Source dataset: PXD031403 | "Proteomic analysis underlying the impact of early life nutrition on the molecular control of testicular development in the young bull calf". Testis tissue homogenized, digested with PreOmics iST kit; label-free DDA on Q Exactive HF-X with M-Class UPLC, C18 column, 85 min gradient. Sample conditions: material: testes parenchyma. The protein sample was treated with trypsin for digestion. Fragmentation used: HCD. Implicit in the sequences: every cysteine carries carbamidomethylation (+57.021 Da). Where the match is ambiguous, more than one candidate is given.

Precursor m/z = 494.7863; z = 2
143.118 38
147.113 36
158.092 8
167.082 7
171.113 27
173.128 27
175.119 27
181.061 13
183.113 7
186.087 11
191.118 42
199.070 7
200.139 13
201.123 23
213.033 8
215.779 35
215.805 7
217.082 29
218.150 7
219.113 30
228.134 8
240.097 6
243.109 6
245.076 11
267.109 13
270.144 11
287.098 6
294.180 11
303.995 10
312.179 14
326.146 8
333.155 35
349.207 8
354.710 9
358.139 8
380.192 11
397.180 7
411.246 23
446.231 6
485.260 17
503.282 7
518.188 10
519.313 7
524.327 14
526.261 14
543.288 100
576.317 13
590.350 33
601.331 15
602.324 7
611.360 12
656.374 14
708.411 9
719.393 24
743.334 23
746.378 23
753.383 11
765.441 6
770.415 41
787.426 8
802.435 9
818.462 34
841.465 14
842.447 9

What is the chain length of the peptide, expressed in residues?
Length: 10 residues.

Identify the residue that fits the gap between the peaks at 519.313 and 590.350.
The gap comes to 71.037. The residue that fits is alanine (A), residue mass 71.037.

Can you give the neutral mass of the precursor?
In daltons, 987.558, from (m/z − 1.00728) × 2.

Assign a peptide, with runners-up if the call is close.
AVVEAGITTK
Probability: 0.99

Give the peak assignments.
- a2, 143.118
- y1, 147.113
- b2, 171.113
- y3, 349.207
- y5, 519.313
- y6, 590.350
- y7, 719.393
- y8, 818.462
Further peaks fit a co-eluting peptide: FANLPNNAK (2+, m/z 494.76): y2 218.150, b2 219.113, b3 333.155, b5 543.288, y6 656.374, y7 770.415